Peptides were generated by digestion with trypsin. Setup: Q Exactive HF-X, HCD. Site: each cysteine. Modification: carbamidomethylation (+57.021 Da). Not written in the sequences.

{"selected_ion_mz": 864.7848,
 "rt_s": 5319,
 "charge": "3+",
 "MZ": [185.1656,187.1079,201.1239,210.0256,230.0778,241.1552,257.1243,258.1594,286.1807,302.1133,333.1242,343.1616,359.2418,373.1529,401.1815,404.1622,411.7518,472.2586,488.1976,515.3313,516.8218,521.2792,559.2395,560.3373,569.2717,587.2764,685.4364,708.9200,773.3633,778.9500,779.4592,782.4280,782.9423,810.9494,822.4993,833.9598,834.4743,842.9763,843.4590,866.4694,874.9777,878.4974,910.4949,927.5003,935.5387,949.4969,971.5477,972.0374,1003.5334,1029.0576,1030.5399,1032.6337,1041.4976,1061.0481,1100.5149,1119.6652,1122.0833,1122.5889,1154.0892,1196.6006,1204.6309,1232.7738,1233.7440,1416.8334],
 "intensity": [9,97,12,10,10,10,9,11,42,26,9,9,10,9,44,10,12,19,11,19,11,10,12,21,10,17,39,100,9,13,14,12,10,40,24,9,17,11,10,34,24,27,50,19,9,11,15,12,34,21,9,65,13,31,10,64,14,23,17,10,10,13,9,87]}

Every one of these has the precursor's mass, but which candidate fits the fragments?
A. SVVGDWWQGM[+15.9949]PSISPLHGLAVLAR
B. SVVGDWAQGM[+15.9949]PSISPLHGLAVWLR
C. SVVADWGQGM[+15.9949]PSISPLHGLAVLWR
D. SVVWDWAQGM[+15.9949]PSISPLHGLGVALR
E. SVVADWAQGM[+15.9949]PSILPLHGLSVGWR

SVVWDWAQGM[+15.9949]PSISPLHGLGVALR, listed as D. A count of matched b and y ions gives 4 for A, 3 for B, 4 for C, 20 for D and 4 for E.

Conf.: 99%
Marked peaks:
- 708.9200: y(14)^2
- 187.1079: b(2)
- 1416.8334: y(14)
- 1032.6337: y(10)
- 1119.6652: y(11)
- 910.4949: y(18)^2
- 401.1815: int. VWD
- 810.9494: y(16)^2
- 685.4364: y(7)
- 1003.5334: y(19)^2
- 866.4694: y(17)-NH3^2
- 1061.0481: y(20)^2
- 878.4974: y(18)-CH4SO^2
- 302.1133: int. WD
- 874.9777: y(17)^2
- 822.4993: y(8)
- 560.3373: y(11)^2
- 1029.0576: y(20)-CH4SO^2
- 515.3313: y(5)
- 472.2586: b(4)
- 1154.0892: y(21)^2
- 778.9500: y(16)-CH4SO^2
- 201.1239: int. SI
- 411.7518: y(8)^2
- 516.8218: y(10)^2
- 842.9763: y(17)-CH4SO^2
- 404.1622: int. AQGM[+15.9949]
- 569.2717: b(5)-H2O
- 843.4590: parent-CH4SO^3
- 359.2418: y(3)
- 257.1243: int. AQG
- 773.3633: b(6)
- 333.1242: int. QGM[+15.9949]
- 373.1529: int. DWA